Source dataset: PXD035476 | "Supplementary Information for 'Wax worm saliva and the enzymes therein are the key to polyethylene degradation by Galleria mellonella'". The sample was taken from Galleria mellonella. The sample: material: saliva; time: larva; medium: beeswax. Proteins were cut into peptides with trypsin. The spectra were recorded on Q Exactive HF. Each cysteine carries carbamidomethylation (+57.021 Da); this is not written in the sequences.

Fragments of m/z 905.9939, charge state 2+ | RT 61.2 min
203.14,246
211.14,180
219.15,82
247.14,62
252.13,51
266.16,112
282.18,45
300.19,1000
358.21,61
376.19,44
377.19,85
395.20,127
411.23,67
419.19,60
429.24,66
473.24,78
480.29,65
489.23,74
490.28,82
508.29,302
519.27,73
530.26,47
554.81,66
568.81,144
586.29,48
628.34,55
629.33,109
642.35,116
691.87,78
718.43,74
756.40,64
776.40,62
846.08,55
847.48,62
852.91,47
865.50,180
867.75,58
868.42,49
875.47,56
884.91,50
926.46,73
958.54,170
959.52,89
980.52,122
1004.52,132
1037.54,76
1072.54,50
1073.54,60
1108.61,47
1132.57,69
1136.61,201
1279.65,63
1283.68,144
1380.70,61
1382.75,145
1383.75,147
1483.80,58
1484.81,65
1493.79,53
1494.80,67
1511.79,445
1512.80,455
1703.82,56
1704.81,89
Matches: {"HKEIPLFN[+0.9840]GVFVEPAL": "99%"}
Precursor error: +3.7 ppm
Share of listed intensity explained: 78%
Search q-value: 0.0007
Protein match: Alaserpin isoform X7 (LOC113511617, A0A6J1WD23)
Residues: 381-396
Measured neutral mass: 1809.973 Da
Order not shown by the fragments: H1-K2, P5-L6, A15-L16
Annotated peaks: 203.14: y2 | 300.19: y3 | 429.24: y4 | 266.16: b2 | 395.20: b3 | 508.29: b4 | 718.43: b6 | 865.50: b7 | 980.52: b8 | 1037.54: b9 | 519.27: b9++ | 1136.61: b10 | 568.81: b10++ | 1283.68: b11 | 642.35: b11++ | 1382.75: b12 | 691.87: b12++ | 1511.79: b13 | 756.40: b13++ | 282.18: y3-H2O | 411.23: y4-H2O | 377.19: b3-H2O | 490.28: b4-H2O | 847.48: b7-H2O | 1493.79: b13-H2O | 480.29: a4 | 1483.80: a13 | 211.14: internal-IP | 219.15: internal-VF-CO | 247.14: internal-VF | 358.21: internal-PLF | 376.19: internal-LFN[+0.9840] | 419.19: internal-FN[+0.9840]GV | 473.24: internal-PLFN[+0.9840] | 530.26: internal-PLFN[+0.9840]G | 629.33: internal-PLFN[+0.9840]GV | 1383.75: b12 iso1 | 1484.81: a13 iso1 | 1494.80: b13-H2O iso1 | 1512.80: b13 iso1